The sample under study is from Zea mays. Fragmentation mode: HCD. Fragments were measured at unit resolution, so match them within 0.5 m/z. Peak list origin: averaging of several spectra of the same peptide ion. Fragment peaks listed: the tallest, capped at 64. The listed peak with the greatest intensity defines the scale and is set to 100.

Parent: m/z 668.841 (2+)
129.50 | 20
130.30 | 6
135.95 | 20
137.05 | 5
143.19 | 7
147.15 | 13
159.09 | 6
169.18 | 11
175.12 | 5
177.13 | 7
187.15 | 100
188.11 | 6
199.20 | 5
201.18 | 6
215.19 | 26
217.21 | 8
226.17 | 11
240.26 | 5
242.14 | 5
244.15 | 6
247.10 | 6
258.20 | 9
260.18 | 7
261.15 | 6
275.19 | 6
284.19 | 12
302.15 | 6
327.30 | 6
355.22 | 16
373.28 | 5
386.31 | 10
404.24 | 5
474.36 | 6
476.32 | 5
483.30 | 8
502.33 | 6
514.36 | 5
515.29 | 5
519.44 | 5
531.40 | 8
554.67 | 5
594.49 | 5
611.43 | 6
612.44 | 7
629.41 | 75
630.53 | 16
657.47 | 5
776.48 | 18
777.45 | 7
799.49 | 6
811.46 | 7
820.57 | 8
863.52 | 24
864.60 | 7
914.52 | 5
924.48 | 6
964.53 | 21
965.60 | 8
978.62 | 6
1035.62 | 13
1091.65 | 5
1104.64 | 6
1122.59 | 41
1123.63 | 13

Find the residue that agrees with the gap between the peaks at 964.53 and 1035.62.
Between the peaks lies a gap of 71.09, matching alanine (A), for which the residue mass is 71.04.

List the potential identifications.
TLSATSFPQEQK, secure

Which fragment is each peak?
- 147.15: y1
- 187.15: a2
- 215.19: b2
- 258.20: y2-NH3
- 275.19: y2
- 284.19: b3-H2O
- 302.15: b3
- 355.22: b4-H2O
- 373.28: b4
- 386.31: y3-H2O
- 404.24: y3
- 474.36: b5
- 514.36: y4-H2O
- 611.43: y5-H2O
- 612.44: y5-NH3
- 629.41: y5
- 630.53: y5 isotope
- 776.48: y6
- 863.52: y7
- 864.60: y7 isotope
- 964.53: y8
- 965.60: y8 isotope
- 1035.62: y9
- 1104.64: y10-H2O
- 1122.59: y10
- 1123.63: y10 isotope

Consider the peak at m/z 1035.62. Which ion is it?
m/z 1035.62 is labelled y9, which refers to the last 9 residues (ATSFPQEQK), charge 1+.

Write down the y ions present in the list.
y1, y2, y3, y5, y6, y7, y8, y9 and y10.

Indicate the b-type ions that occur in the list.
b2, b3, b4 and b5.

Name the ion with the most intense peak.
For m/z 187.15, the assignment is a2: the first 2 residues (TL), charge 1+, minus CO.